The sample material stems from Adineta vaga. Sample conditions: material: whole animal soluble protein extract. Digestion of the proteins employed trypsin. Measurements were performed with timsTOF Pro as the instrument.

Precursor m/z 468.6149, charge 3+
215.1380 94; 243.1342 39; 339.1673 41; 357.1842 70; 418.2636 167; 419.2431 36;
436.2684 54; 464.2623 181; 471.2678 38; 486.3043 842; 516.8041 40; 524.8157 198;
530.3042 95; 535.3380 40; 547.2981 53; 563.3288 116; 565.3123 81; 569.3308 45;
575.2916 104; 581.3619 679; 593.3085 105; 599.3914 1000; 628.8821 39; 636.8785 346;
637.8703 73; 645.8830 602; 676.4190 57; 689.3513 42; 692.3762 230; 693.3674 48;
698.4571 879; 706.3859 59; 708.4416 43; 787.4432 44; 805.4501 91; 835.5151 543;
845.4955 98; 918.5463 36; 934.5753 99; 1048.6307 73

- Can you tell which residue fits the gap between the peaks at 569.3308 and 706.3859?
  gap=137.0551; residue=histidine (H); residue mass=137.0589

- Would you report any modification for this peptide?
  No modifications to list.

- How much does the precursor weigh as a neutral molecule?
  1402.823 Da, from (m/z − 1.00728) × 3.

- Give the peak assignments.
  486.3043 y4; 599.3914 y5 +L; 698.4571 y6 +V; 835.5151 y7 +H; 418.2636 y7 2+; 934.5753 y8 +V; 1048.6307 y9 +N; 524.8157 y9 2+; 581.3619 y10 2+ +L; 645.8830 y11 2+ +E; 243.1342 b2 +LE; 569.3308 b5 +LNV; 706.3859 b6 +H; 805.4501 b7 +V; 918.5463 b8 +L; 636.8785 y11-H2O 2+; 689.3513 b6-NH3; 787.4432 b7-H2O; 215.1380 a2; 464.2623 LNVH internal

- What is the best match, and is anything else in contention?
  {"LELNVHVLPITR": 0.99}

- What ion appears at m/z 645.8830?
  What appears at m/z 645.8830 is y11 2+, namely the last 11 residues (ELNVHVLPITR), charge 2+.